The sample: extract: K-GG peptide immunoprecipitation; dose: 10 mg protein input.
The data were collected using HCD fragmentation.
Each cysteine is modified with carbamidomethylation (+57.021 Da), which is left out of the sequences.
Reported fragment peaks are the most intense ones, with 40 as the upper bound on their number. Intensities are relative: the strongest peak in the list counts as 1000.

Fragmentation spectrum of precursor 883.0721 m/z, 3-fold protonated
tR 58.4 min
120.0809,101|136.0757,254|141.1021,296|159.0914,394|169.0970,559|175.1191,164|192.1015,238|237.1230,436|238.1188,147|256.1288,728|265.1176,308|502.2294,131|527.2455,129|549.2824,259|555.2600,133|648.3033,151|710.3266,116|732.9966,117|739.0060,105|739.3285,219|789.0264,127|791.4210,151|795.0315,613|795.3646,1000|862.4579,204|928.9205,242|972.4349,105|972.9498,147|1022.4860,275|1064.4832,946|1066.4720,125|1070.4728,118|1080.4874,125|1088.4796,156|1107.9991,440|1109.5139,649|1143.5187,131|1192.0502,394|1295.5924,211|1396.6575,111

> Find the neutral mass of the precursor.
A neutral mass of 2646.194 Da follows from (m/z − 1.00728) × 3.

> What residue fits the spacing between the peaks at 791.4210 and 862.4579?
Observed difference: 71.0369. Matching residue: alanine (A). Residue mass: 71.0371.

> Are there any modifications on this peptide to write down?
Nope.

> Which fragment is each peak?
y6 at 791.4210, y7 +A at 862.4579, y8 +C at 1022.4860, y9 +S at 1109.5139, y9²⁺ at 555.2600, y10 +W at 1295.5924, y10²⁺ at 648.3033, y11 +T at 1396.6575, y15²⁺ at 928.9205, y16²⁺ +S at 972.4349, y18²⁺ +PS at 1064.4832, y19²⁺ +S at 1107.9991, y20²⁺ +A at 1143.5187, y21²⁺ +P at 1192.0502, y21³⁺ at 795.0315, b2 +YT at 265.1176, b5-H2O at 502.2294, a2 at 237.1230, int(PA-CO) at 141.1021, int(PA) at 169.0970, int(PAS-H2O) at 238.1188, int(PAS) at 256.1288, int(PASPSS) at 527.2455, immonium F at 120.0809, immonium Y at 136.0757, immonium W at 159.0914, y21³⁺ iso1 at 795.3646

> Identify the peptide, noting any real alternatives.
YTPASPSSPDFTTWSCAKCTLRN [almost certain, 99%]